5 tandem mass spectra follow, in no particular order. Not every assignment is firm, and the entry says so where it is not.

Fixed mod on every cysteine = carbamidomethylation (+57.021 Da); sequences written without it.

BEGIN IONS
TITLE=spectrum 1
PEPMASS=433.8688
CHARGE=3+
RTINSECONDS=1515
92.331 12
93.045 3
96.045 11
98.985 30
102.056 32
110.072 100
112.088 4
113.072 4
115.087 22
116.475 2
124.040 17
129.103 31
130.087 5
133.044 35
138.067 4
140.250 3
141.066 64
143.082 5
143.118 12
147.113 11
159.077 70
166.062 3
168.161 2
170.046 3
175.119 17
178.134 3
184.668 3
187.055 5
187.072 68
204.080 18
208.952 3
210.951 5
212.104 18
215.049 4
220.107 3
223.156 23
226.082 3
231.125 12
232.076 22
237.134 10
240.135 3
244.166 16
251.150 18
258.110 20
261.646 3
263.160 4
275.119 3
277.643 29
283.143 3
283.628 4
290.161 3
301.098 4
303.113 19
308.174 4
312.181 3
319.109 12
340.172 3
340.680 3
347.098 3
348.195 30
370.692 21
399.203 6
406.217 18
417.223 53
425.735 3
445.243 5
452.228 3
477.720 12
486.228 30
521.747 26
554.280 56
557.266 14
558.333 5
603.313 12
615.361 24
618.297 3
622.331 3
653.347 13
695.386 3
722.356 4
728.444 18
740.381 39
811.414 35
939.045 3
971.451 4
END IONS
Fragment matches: imm(E) (102.056), imm(H) (110.072), imm(R-NH3) (112.088), int. AA-CO (115.087), imm(C(cam)) (133.044), int. AA (143.082), a2 (159.077), y1 (175.119), b2 (187.072), int. AC-CO (204.080), int. AC (232.076), int. VH (237.134), b3 (258.110), y5²⁺ (277.643), int. CAS-H2O (301.098), int. AAC (303.113), int. CAS (319.109), y7²⁺ (370.692), y8²⁺ (406.217), y4 (417.223), y9-NH3²⁺ (477.720), y9²⁺ (486.228), y10²⁺ (521.747), y5 (554.280), y11²⁺ (557.266), y6 (653.347), y7 (740.381), y8 (811.414), y9 (971.451)
ID: GEAACASVHGANR
Reliability: near certain
Alternatives: none close
Mods: only the fixed ones
Calculated mass: 1298.5786 Da
Matched intensity: 62%
Observed mass: 1298.585 Da

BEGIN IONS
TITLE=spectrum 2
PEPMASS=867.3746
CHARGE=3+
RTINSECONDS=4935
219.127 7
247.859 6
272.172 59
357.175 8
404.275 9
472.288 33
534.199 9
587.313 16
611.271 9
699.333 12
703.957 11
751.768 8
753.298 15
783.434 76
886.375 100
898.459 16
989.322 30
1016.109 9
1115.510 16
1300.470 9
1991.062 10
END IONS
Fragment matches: y2 (272.172), b3 (357.175), y4 (472.288), y5 (587.313), b6-NH3 (611.271), b7 (699.333), y7 (783.434), y19²⁺ (886.375), y8 (898.459), y10 (1115.510)
ID: NLEEAAAEPGGGGGGGCGCDPVDSIPR isolated at M+1
Reliability: very likely
Alternatives: none close
Mods: only the fixed ones
Calculated mass: 2598.1075 Da
Matched intensity: 74%
Observed mass: 2599.102 Da (M+1 peak)

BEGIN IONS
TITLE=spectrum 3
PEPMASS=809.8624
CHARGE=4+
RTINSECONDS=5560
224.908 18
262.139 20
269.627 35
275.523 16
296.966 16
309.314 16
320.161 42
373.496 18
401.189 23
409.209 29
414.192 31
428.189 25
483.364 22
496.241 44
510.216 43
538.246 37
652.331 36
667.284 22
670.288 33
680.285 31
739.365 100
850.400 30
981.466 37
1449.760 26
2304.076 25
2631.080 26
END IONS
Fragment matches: y2 (262.139), b5²⁺ (269.627), b4 (401.189), y3 (409.209), b7²⁺ (428.189), y4 (496.241), b5 (538.246), y6 (652.331), b11²⁺ (680.285), y7 (739.365), y8-NH3 (850.400), y9 (981.466)
ID: M(+15.99)T(-18.01)VAHMWFDNQIHEADTTENQSGVSFDK
Reliability: long shot
Alternatives: none close
Observed mass: 3235.420 Da

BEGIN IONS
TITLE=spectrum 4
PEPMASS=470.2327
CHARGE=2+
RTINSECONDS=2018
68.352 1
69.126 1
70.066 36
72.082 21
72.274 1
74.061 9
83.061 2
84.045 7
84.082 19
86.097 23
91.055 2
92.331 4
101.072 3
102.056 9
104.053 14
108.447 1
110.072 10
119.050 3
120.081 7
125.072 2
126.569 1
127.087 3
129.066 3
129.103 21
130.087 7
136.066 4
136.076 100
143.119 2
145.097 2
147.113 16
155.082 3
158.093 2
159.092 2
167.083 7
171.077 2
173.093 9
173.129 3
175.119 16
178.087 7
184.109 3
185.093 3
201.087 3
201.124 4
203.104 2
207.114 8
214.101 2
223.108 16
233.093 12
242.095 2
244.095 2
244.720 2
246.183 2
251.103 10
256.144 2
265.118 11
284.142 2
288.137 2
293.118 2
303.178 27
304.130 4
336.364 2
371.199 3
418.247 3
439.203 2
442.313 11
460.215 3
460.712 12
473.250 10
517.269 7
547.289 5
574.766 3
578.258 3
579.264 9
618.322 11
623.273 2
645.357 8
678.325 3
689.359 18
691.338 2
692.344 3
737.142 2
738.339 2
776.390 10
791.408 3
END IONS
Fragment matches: imm(V) (72.082), imm(T) (74.061), imm(Q-NH3) (84.045), imm(Q) (101.072), imm(Y) (136.076), y1-NH3 (158.093), y1 (175.119), a2 (223.108), b2-H2O (233.093), b2 (251.103), y2 (303.178), b3-H2O (304.130), y4 (517.269), y5 (618.322), y6 (689.359), y7 (776.390)
ID: YSATVDQR
Reliability: near certain
Alternatives: none close
Mods: none
Calculated mass: 938.4458 Da
Matched intensity: 43%
Observed mass: 938.451 Da

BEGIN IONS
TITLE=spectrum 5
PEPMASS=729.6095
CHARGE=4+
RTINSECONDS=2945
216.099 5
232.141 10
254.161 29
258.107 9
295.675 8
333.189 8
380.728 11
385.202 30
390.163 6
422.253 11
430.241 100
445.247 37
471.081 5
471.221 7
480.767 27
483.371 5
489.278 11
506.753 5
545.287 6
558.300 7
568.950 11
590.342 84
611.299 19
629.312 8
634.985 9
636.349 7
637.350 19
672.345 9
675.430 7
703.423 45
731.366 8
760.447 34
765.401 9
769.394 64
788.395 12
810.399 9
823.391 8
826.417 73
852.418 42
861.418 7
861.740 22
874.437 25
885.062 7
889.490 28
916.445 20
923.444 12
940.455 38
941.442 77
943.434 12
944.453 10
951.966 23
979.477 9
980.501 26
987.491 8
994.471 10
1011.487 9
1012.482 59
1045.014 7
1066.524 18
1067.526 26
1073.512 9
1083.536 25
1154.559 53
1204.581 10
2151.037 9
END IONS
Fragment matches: y9²⁺ (506.753), b17²⁺ (852.418), b18²⁺ (916.445), b19-NH3²⁺ (943.434), b19²⁺ (951.966), y10-NH3 (1066.524), y10-NH3 M+1 (1067.526), y10 (1083.536), b24-H2O²⁺ (1204.581)
ID: AGQSVIGLQMGTNKCASQAGMTAYGTRR isolated at M+1
Reliability: toss-up
Alternatives: none close
Observed mass: 2914.409 Da (M+1 peak)

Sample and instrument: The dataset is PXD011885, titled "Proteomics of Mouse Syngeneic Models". Material from Mus musculus was analysed. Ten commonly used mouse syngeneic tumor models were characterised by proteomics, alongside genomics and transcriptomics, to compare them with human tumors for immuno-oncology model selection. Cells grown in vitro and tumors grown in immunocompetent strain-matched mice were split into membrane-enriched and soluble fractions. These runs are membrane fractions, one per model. Cleavage enzyme: trypsin. Measured on Q Exactive (HCD).